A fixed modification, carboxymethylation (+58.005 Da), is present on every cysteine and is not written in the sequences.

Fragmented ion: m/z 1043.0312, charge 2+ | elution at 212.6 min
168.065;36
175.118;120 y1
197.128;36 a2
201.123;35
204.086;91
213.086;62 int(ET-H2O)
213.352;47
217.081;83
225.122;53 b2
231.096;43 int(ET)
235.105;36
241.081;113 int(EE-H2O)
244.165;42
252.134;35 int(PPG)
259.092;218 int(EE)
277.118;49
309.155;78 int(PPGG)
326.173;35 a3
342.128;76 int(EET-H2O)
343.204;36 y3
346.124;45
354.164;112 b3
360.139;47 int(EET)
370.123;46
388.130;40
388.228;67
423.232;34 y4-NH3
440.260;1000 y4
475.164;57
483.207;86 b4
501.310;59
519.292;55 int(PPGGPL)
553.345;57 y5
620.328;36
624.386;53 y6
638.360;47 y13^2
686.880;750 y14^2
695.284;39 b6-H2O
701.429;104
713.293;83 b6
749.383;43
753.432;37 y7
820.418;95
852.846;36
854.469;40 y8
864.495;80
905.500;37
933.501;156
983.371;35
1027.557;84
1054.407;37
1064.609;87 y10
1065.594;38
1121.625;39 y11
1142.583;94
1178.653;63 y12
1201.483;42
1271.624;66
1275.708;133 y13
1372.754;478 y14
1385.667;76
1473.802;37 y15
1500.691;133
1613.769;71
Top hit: [-17.0265]-QLEEETPPGGPLTEALPPAR (prob. 99%)
Mods: cyclisation to pyroglutamate on the N-terminus
Elemental formula: C92H145N23O32
Precursor error: +2.5 ppm
Bond coverage: 16 of 19
Residues whose order the peaks leave open: Q1-L2, P11-L12, P18-A19

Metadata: Species listed for the study: Callithrix jacchus and Mus musculus. Postsynaptic density purified by differential and sucrose gradient centrifugation; reduction, carboxymethylation, desalting, trypsin digestion; nano-LC C18 250 min gradient on Q Exactive HF-X, positive mode, top-10 data-dependent acquisition, label-free quantification. Recorded for this sample: health: normal; time: adult; extract: postsynaptic density fraction. Enzyme used for proteolysis: trypsin. Fragmentation: HCD; instrument: Q Exactive HF-X.